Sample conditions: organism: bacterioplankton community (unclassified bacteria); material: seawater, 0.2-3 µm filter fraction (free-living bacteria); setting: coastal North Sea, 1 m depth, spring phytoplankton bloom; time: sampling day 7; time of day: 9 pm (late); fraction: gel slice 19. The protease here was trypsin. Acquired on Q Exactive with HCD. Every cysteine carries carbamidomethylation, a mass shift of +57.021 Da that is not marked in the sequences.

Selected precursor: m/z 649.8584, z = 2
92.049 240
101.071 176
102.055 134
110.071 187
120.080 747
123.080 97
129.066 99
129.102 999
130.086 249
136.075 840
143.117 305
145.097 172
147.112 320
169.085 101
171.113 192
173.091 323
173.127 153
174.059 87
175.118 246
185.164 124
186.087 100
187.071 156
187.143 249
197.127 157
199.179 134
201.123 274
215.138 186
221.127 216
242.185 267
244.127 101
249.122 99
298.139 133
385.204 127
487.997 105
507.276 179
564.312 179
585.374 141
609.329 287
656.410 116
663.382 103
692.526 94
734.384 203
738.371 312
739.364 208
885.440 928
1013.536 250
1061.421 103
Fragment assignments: 885.44 = y7, 136.08 = immonium Y, 120.08 = immonium F, 173.09 = b2, 738.37 = y6, 609.33 = y5, 1013.54 = y8, 175.12 = y1, 507.28 = y8 2+, 145.10 = a2, 102.06 = immonium E
Peptide call: TALKFEGYLTR
Confidence in the match: 0.99
PTMs: none
Mass error: -0.6 ppm
Bond coverage: 6 of 10
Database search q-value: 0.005
Stretches of unproven order: T1-A2, G7-T10